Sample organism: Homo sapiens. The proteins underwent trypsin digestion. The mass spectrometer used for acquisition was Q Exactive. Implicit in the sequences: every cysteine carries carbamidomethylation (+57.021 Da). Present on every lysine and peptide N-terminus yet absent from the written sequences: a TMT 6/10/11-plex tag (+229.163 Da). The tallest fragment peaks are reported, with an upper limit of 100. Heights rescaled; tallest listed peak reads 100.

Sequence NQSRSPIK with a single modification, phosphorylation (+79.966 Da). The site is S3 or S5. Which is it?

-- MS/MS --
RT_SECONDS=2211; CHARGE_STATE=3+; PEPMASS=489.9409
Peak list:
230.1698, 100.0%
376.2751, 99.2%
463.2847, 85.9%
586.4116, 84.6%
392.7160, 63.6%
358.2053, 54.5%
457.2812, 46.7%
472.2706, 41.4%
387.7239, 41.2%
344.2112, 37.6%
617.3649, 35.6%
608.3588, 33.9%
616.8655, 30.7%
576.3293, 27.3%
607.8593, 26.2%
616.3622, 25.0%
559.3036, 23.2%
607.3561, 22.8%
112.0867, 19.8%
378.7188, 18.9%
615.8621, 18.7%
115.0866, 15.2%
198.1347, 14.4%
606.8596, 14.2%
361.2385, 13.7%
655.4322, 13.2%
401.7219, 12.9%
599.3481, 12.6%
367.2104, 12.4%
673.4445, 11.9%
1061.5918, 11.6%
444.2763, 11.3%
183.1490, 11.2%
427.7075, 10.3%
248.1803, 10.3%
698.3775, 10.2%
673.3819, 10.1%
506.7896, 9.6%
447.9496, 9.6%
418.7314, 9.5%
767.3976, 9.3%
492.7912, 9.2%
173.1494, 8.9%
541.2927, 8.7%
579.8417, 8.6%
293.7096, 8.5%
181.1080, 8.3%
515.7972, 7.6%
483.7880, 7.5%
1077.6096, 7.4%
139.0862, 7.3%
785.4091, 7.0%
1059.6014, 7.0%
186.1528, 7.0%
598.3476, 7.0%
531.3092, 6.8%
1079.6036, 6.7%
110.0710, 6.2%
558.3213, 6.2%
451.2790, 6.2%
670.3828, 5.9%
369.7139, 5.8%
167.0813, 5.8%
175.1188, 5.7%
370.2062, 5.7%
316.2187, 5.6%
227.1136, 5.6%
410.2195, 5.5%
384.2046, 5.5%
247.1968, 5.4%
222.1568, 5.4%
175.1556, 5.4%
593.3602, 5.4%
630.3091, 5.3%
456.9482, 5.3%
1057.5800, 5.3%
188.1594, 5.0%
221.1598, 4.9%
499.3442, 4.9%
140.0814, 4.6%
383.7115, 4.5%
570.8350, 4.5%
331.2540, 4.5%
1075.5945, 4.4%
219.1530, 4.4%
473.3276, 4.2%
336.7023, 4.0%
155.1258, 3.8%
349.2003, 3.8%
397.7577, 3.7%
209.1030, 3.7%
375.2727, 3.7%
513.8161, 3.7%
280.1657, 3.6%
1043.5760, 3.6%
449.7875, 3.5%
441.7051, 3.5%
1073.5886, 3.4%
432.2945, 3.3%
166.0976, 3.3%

The modified residue is S5: NQSRS[Phospho]PIK. What is seen for b4 2+ at 358.2053 and b3 at 559.3036 fits S5 and does not fit S3.

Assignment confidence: very strong
Peak annotations: y1 (376.2751), y3 (586.4116), y3 2+ (293.7096), b1 (344.2112), b2 (472.2706), b3 (559.3036), b4 2+ (358.2053), b5 2+ (441.7051), y4-H3PO4 (655.4322), y6-H3PO4 2+ (449.7875), y7-H3PO4 2+ (513.8161), b3-H2O (541.2927), b4-NH3 (698.3775), b4-H2O 2+ (349.2003), b5-H3PO4 2+ (392.7160), a1 (316.2187), a2 (444.2763), a3 (531.3092), precursor-H3PO4 3+ (457.2812), immonium R-NH3 (112.0867), cleaved tag (230.1698)